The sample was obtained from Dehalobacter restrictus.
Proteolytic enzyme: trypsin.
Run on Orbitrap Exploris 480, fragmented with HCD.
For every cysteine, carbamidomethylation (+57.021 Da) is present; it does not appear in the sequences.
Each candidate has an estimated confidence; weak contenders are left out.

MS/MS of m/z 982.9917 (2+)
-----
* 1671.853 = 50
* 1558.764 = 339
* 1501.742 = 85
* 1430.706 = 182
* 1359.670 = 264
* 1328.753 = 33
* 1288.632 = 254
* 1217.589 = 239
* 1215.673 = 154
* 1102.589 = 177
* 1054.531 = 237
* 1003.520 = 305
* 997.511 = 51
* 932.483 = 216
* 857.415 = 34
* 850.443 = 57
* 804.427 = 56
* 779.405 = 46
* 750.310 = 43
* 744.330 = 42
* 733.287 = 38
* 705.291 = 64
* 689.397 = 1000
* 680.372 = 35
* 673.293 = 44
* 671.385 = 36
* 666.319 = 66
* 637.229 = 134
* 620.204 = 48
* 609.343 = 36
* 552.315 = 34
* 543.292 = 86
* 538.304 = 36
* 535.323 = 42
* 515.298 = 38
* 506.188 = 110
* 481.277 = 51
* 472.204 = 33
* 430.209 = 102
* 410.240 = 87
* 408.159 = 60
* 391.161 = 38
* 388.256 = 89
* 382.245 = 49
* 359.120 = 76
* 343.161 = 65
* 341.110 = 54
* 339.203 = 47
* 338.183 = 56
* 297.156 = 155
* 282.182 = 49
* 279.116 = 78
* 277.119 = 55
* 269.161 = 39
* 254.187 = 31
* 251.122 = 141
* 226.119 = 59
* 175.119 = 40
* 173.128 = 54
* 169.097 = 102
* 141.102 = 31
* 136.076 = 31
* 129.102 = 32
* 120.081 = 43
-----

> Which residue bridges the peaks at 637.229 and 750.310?
Gap 113.081: leucine or isoleucine (L/I), residue mass 113.084.

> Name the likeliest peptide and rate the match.
MFENDILVAGADPGFGAIK
Confidence: near certain

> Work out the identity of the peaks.
imm. F: 120.081
y1-H2O: 129.102
a2: 251.122
internal FE: 277.119
b2: 279.116
internal END-H2O: 341.110
internal NDI: 343.161
internal END: 359.120
y4: 388.256
internal FEN: 391.161
b3: 408.159
internal PGFGA: 430.209
internal ENDI: 472.204
internal FEND: 506.188
y5: 535.323
internal PGFGAI: 543.292
b5-NH3: 620.204
b5: 637.229
y7: 689.397
b6-NH3: 733.287
b6: 750.310
y8: 804.427
y10: 932.483
y11: 1003.520
y12: 1102.589
y13: 1215.673
y14: 1328.753

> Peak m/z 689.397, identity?
For m/z 689.397, the assignment is y7: the last 7 residues (PGFGAIK), charge 1+.